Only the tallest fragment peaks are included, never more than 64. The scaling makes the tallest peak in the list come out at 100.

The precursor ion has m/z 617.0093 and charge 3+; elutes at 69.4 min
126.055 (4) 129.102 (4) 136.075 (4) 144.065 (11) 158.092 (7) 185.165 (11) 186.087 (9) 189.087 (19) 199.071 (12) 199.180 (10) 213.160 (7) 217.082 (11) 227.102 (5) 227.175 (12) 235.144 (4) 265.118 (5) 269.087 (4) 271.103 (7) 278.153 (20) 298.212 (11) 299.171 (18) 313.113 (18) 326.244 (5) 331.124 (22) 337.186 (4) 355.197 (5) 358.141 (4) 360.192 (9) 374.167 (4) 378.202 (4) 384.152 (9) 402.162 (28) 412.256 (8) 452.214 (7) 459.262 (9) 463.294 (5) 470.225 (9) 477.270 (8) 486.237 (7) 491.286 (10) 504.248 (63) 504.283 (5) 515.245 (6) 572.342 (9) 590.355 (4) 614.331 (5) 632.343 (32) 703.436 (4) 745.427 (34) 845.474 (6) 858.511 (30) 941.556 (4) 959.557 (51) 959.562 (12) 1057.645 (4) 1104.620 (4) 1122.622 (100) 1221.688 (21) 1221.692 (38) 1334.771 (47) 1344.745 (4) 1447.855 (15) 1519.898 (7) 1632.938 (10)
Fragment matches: 278.15 y2 +MK, 504.25 y4 +PE, 632.34 y5 +K, 745.43 y6 +I, 858.51 y7 +L, 959.56 y8 +T, 1122.62 y9 +Y, 1221.69 y10 +V, 1334.77 y11 +I, 1447.86 y12 +I, 1632.94 y14 +NA, 217.08 b2 +DT, 331.12 b3 +N, 402.16 b4 +A, 515.25 b5 +I, 129.10 y1-18, 486.24 y4-18, 614.33 y5-18, 941.56 y8-18, 1104.62 y9-18, 199.07 b2-18, 313.11 b3-18, 384.15 b4-18, 189.09 a2, 374.17 a4, 158.09 internal NA-28, 185.17 internal IV-28, 186.09 internal NA, 199.18 internal II-28, 213.16 internal IV, 227.10 internal PE, 227.18 internal II, 265.12 internal YT, 298.21 internal AII, 299.17 internal NAI, 326.24 internal IIV, 337.19 internal KPE-18, 355.20 internal KPE, 358.14 internal PEM, 360.19 internal YTL-18, 378.20 internal YTL, 412.26 internal NAII, 477.27 internal IVYT, 491.29 internal YTLI, 136.08 imm. Y
First choice: DTNAIIVYTLIKPEMK 0.99
Modifications: none
Calculated monoisotopic mass: 1848.0067 Da
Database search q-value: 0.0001
Precursor neutral mass: 1848.006 Da
Order taken from the database: D1-T2, P13-E14, M15-K16

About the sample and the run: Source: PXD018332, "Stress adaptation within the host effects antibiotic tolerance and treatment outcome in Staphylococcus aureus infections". The sample was taken from Staphylococcus aureus. Sample conditions: extract: insoluble protein fraction, trypsin digest. Digestion: trypsin. Instrument: Q Exactive.